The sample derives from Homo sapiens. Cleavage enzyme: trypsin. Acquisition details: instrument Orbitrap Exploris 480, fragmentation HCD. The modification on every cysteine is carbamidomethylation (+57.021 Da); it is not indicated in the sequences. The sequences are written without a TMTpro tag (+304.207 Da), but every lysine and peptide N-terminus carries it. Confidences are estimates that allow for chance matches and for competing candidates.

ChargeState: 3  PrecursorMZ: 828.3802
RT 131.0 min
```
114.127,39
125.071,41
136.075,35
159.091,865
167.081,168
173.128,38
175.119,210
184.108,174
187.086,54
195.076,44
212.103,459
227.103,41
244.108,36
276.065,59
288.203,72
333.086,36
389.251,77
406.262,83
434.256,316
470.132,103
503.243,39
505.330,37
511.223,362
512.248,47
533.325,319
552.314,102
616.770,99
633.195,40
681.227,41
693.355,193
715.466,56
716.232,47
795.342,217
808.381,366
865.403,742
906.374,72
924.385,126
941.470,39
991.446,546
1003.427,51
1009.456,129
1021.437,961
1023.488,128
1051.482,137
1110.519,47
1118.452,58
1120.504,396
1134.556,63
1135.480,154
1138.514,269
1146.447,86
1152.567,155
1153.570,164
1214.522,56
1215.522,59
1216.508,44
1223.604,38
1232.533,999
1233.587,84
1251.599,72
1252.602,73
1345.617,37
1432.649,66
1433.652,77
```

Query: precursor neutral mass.
It is 2482.119 Da, since (m/z − 1.00728) × 3 gives that value.

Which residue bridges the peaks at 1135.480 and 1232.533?
The spacing comes out at 97.053. That corresponds to proline (P), residue mass 97.053.

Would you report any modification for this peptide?
Yes (phosphorylation on Y13).

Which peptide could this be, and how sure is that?
EVCDGWSLPNPEY(ph)YTLR, 90% or EVCDGWSLPNPEYY(ph)TLR, 5%
Localization is not certain.

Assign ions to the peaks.
immonium Y at 136.075, immonium W at 159.091, y1 at 175.119, PN-CO internal at 184.108, PN internal at 212.103, PE internal at 227.103, GW internal at 244.108, CD internal at 276.065, y2 at 288.203, CDG internal at 333.086, y3 at 389.251, a1 at 406.262, b1 at 434.256, PEY(ph) internal at 470.132, a2 at 505.330, y7(2+) at 511.223, b2 at 533.325, y4 at 552.314, y9(2+) at 616.770, PEY(ph)Y internal at 633.195, PNPEY(ph) internal at 681.227, b3 at 693.355, y5 at 795.342, b4 at 808.381, b5 at 865.403, y6-H2O at 906.374, y6 at 924.385, y7-H2O at 1003.427, y7 at 1021.437, a6 at 1023.488, b6 at 1051.482, a7 at 1110.519, y8-NH3 at 1118.452, b7-H2O at 1120.504, y8 at 1135.480, b7 at 1138.514, y9-H2O at 1214.522, y9-H2O iso1 at 1215.522, a8 at 1223.604, y9 at 1232.533, b8-H2O at 1233.587, b8 at 1251.599, b8 iso1 at 1252.602, y10 at 1345.617, y11 at 1432.649, y11 iso1 at 1433.652